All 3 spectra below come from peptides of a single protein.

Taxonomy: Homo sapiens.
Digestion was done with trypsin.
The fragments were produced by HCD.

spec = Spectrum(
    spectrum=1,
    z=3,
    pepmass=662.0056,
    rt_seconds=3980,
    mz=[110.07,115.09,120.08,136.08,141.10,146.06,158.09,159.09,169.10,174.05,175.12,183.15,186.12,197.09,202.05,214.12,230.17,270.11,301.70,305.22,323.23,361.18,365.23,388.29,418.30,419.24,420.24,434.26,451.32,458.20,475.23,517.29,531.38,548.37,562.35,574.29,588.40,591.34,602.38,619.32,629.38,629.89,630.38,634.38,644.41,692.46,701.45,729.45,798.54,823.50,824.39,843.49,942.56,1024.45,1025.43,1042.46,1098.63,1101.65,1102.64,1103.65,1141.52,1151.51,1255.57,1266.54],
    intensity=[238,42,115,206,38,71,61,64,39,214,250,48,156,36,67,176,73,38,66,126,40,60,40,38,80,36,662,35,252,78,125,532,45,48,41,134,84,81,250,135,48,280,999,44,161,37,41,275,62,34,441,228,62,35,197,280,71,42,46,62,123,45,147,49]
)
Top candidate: [+304.2071]-DPIVNVW[+31.9898]YSVNGER, 90%
Fragment assignments: b3 630.38 | b1 420.24 | b2 517.29 | y7 824.39 | y8 1042.46 | b4 729.45 | y1 175.12 | a3 602.38 | b5 843.49 | imm Y 136.08 | y8-NH3 1025.43 | internal VN 214.12 | internal VN-CO 186.12 | y10 1255.57 | y5 574.29 | whole tag 305.22 | y4 475.23 | y9 1141.52 | y4-NH3 458.20 | imm W 159.09 | b6 942.56 | y1-NH3 158.09 | y3 361.18 | a4 701.45 | y8-H2O 1024.45

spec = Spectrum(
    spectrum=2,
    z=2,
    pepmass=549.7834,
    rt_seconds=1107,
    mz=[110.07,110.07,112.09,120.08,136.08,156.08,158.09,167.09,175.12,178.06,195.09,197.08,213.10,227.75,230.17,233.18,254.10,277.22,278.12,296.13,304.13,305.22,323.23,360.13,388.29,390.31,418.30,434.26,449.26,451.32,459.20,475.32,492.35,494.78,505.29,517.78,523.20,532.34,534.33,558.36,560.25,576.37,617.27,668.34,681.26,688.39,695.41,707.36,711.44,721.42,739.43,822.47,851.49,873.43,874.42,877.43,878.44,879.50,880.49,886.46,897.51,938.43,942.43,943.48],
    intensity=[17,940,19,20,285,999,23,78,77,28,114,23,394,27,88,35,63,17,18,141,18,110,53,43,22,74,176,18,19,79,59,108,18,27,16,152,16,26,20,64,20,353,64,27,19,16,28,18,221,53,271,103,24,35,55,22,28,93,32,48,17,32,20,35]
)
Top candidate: [+304.2071]-LGTYM[+15.9949]GH, 99%
Fragment assignments: y1 156.08 | imm H 110.07 | y2 213.10 | b3 576.37 | imm Y 136.08 | b4 739.43 | a4 711.44 | b1 418.30 | parent-CH4SO 2+ 517.78 | y3-CH4SO 296.13 | y2-H2O 195.09 | whole tag 305.22 | b2 475.32 | b5-CH4SO 822.47 | a1 390.31 | b3-H2O 558.36 | y6-CH4SO 617.27 | y4-CH4SO 459.20 | b4-H2O 721.42 | b5 886.46 | y3 360.13 | b6 943.48 | y5-CH4SO 560.25 | y6 681.26 | y4 523.20

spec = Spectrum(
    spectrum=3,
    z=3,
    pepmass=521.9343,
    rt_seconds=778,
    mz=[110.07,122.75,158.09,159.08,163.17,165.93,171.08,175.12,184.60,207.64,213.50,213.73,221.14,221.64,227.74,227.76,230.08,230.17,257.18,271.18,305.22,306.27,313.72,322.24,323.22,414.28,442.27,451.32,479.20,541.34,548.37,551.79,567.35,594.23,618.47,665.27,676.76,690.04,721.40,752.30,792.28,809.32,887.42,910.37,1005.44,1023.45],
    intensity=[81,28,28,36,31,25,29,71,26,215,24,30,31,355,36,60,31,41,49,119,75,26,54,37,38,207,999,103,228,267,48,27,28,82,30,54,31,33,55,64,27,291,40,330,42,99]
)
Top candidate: [+304.2071]-HVLTGSADNSCR, 99%
Fragment assignments: b1 442.27 | b1 2+ 221.64 | y9 910.37 | y8 809.32 | b2 541.34 | y4 479.20 | a1 414.28 | b2 2+ 271.18 | y10 1023.45 | y5 594.23 | imm H 110.07 | whole tag 305.22 | y1 175.12 | y7 752.30 | y6 665.27 | y10-H2O 1005.44 | internal TG 159.08 | internal DN 230.08 | y1-NH3 158.09 | y8-NH3 792.28

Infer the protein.
Eukaryotic translation initiation factor 3 subunit I (EIF3I, Q13347).

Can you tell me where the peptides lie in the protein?
DPIVNVWYSVNGER (31-44), LGTYMGH (45-51), HVLTGSADNSCR (66-77).

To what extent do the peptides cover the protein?
They account for 33 of the protein's 325 residues (10%).